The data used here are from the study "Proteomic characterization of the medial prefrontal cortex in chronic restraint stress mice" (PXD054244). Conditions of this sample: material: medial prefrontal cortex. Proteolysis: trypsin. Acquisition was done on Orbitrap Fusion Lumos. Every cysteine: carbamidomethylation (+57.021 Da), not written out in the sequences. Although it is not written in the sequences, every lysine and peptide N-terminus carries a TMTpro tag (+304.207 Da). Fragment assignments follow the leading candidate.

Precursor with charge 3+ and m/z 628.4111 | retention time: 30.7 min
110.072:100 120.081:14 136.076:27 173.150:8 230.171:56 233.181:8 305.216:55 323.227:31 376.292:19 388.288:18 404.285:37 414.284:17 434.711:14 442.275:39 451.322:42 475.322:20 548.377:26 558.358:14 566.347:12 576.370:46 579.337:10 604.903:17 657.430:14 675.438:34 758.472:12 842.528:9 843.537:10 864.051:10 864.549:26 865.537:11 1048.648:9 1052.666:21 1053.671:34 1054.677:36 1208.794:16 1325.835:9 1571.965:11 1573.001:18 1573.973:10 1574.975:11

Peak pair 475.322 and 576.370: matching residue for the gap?
The observed gap, 101.048, agrees with the residue mass of threonine (T), 101.048.

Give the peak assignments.
- whole tag, 305.22
- b3, 576.37
- y1, 451.32
- b1, 404.29
- b4, 675.44
- a3, 548.38
- b2, 475.32
- a1, 376.29
- y5++, 604.90
- y5, 1208.79
- b3-H2O, 558.36
- b4-H2O, 657.43
- int(PIKD), 758.47
- y2, 566.35

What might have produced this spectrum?
VATVPIKDK [secure, 99%]